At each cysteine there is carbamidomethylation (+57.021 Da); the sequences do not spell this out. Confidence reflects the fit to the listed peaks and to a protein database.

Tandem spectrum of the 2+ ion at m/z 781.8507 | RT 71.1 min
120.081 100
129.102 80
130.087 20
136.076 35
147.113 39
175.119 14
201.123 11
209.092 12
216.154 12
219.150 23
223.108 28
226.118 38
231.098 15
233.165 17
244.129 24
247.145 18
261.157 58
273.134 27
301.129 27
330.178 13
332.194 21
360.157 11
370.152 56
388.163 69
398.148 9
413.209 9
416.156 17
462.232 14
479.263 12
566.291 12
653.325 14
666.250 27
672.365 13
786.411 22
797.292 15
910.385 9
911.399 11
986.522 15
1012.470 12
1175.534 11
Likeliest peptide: SYHYDMLSSFANK [0.99]
Mods: none
Formula: C70H99N17O22S
Calculated monoisotopic mass: 1561.6871 Da
Share of listed intensity explained: 76%
Cleavages seen: 10 of 12
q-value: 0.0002
From protein: Universal stress protein (uspG1, B4EX84)
Species: Proteus mirabilis
Peaks accounted for: imm(F) (120.081) | y1-H2O (129.102) | y1-NH3 (130.087) | imm(Y) (136.076) | y1 (147.113) | internal LS (201.123) | a2 (223.108) | y2-NH3 (244.129) | y2 (261.157) | internal YH-CO (273.134) | internal YH (301.129) | y3 (332.194) | internal DML (360.157) | b3-H2O (370.152) | b3 (388.163) | internal HYD (416.156) | y4-NH3 (462.232) | y4 (479.263) | y5 (566.291) | y6 (653.325) | b5 (666.250) | b6 (797.292) | b7 (910.385) | y9 (1012.470) | y10 (1175.534)

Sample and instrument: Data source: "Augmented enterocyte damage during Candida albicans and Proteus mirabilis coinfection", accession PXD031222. The study's record names Candida albicans and Proteus mirabilis HI4320. Experimental condition: strain: HI4320; medium: KBM cell culture medium; treatment: none (unconditioned medium); time: 5 h. Proteins were cut into peptides with trypsin. Acquisition was done on Q Exactive HF.